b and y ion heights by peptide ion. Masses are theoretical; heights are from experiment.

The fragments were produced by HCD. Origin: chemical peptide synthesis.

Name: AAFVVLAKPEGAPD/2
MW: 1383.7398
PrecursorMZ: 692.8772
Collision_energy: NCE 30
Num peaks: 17
143.081 3 b2
231.098 100 y2
290.150 44 b3
302.135 2 y3
389.218 35 b4
488.287 19 b5
585.251 28 y6
601.371 12 b6
672.408 7 b7
713.346 17 y7
784.384 24 y8
897.468 28 y9
996.536 24 y10
1026.598 1 b10
1095.604 5 y11
1154.657 7 b12
1242.673 1 y12

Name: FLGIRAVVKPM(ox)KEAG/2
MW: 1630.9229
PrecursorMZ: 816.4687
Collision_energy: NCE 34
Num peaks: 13
261.160 6 b2
318.181 11 b3
404.214 23 y4
438.236 16 y8 2+
541.348 11 b10 2+
587.366 9 b5
648.302 20 y6
678.913 27 b12 2+
743.434 11 b13 2+
757.472 14 b7
778.953 12 b14 2+
856.540 35 b8
984.635 100 b9

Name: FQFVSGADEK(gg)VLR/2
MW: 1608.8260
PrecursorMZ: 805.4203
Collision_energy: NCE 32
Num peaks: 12
175.119 11 y1
276.134 86 b2
288.203 4 y2
423.203 31 b3
544.788 6 y9 2+
629.409 7 y4
758.452 16 y5
944.516 7 y7
1001.537 40 y8
1088.569 100 y9
1187.638 42 y10
1334.706 52 y11

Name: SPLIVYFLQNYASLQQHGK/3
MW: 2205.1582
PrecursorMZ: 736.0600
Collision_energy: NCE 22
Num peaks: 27
185.092 8 b2
204.134 2 y2
298.176 30 b3
341.193 2 y3
399.217 2 y7 2+
411.260 32 b4
469.252 1 y4
510.329 21 b5
573.289 4 y10 2+
597.310 2 y5
637.318 7 y11 2+
673.392 7 b6
693.860 9 y12 2+
710.394 2 y6
767.394 19 y13 2+
797.426 5 y7
820.460 4 b7
848.926 63 y14 2+
868.464 7 y8
898.460 100 y15 2+
933.544 3 b8
955.002 34 y16 2+
1011.544 17 y17 2+
1031.527 2 y9
1061.603 2 b9
1145.570 2 y10
1175.646 2 b10

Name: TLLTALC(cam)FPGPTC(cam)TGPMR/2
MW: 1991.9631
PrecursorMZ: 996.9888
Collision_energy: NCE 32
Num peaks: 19
175.119 3 y1
215.139 22 b2
328.223 6 b3
403.212 3 y3
429.271 3 b4
460.234 6 y4
500.308 6 b5
537.247 5 y10 2+
561.281 3 y5
613.392 2 b6
721.312 2 y6
919.412 7 y8
976.434 9 y9
1073.487 100 y10
1220.555 25 y11
1380.586 30 y12
1493.670 16 y13
1564.707 6 y14
1665.755 5 y15